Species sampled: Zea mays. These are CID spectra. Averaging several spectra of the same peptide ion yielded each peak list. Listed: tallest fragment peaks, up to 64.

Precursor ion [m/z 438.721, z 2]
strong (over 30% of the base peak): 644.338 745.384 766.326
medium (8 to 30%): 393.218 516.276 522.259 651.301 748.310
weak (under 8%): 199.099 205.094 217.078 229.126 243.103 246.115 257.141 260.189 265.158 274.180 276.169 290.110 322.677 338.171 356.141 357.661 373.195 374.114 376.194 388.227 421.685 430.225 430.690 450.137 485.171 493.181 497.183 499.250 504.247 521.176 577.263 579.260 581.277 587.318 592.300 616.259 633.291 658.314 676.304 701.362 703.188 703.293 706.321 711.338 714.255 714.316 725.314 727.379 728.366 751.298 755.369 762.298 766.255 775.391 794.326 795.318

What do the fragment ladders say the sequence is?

Since the precursor at m/z 438.721 has charge 2+, its neutral mass is 875.427 Da.

y series (read from the C-terminus; start 19.018, water plus a proton):
y2 274.180: +255.162 = a gap that may be R + V (this step gives no order)
y3 388.227: +114.047 = N
y4 516.276: +128.049 = Q
y5 587.318: +71.042 = A
y6 644.338: +57.020 = G
y7 745.384: +101.046 = T
The last y ion falls 131.05 short of MH+, which corresponds to M

Sequence with mass gaps: MTGAQN[gap 255.162].

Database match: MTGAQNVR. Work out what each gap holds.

- VR: calculated 255.170, observed 255.162
Whole peptide: calculated 875.428 Da, measured 875.427.

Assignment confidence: secure, 99%
Peak assignments:
y2	274.180
y3	388.227
y4	516.276
y5	587.318
y6	644.338
y6++	322.677
y7	745.384
y7++	373.195
b3	290.110
y4-NH3	499.250
y7-H2O	727.379
y7-NH3	728.366
a2	205.094